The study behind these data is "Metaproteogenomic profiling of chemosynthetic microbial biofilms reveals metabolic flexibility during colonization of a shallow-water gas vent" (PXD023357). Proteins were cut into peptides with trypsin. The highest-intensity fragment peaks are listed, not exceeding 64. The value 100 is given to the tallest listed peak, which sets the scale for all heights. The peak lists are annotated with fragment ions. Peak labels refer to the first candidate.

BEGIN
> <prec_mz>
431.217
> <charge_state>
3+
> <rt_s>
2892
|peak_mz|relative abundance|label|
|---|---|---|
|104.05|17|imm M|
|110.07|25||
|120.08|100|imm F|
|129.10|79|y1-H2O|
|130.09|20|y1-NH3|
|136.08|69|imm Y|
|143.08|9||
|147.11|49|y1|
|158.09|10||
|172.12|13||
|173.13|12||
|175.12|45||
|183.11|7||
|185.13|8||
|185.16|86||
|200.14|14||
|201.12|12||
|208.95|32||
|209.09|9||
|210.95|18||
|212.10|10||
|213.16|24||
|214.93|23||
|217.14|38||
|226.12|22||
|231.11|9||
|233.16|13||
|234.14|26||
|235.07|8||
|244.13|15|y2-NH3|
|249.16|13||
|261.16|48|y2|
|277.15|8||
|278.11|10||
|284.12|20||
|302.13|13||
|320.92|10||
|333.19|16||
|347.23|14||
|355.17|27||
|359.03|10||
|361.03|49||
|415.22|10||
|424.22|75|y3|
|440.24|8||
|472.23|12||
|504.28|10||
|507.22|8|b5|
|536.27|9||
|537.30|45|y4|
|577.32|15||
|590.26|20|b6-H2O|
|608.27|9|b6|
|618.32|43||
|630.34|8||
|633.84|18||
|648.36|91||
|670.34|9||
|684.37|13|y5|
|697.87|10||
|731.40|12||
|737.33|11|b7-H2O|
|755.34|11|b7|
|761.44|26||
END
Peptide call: KSM[+15.9949]SGTFLYNK - 0.99
Modified residues: oxidation on M3
Backbone bonds with an ion: 6 of 10
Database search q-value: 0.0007
Order taken from the database: K1-G5